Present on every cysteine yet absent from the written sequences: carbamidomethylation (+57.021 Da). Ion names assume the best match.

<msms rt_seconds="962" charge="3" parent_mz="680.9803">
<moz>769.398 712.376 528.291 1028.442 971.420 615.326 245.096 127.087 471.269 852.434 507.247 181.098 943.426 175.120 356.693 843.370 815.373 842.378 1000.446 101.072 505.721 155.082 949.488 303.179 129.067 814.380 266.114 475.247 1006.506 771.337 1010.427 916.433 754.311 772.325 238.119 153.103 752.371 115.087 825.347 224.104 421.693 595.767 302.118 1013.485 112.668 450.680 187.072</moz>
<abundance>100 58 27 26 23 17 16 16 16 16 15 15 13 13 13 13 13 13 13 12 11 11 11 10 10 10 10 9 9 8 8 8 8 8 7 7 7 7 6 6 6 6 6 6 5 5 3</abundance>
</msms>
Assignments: 175.120 y1 +R; 303.179 y3 +GA; 471.269 y5 +PA; 528.291 y6 +G; 615.326 y7 +S; 712.376 y8 +P; 356.693 y8^2+; 769.398 y9 +G; 916.433 y10 +M[Oxidation]; 1013.485 y11 +P; 507.247 y11^2+; 771.337 b8; 842.378 b9 +A; 421.693 b9^2+; 971.420 b10 +Q[Deamidated]; 1028.442 b11 +G; 752.371 y9-NH3; 852.434 y10-CH4SO; 949.488 y11-CH4SO; 475.247 y11-CH4SO^2+; 1006.506 y12-CH4SO; 754.311 b8-NH3; 825.347 b9-NH3; 1010.427 b11-H2O; 505.721 b11-H2O^2+; 101.072 a1; 814.380 a9; 943.426 a10; 1000.446 a11; 127.087 internal GP-CO; 129.067 internal AG; 155.082 internal GP; 187.072 internal GE; 245.096 internal PM[Oxidation]; 302.118 internal GPM[Oxidation]
Peptide: QGDRGEAGAQ[Deamidated]GPM[Oxidation]GPSGPAGAR (confidence 60%); or Q[Deamidated]GDRGEAGAQGPM[Oxidation]GPSGPAGAR (confidence 30%)
Protein match: Collagen alpha-1(II) chain (COL2A1, P02458); Position in protein: 1085-1106; Observed mass: 2039.919 Da

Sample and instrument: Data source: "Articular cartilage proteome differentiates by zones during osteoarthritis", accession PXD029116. The origin of the sample is Homo sapiens. Peptides were generated by digestion with trypsin. Spectrometer: Q Exactive.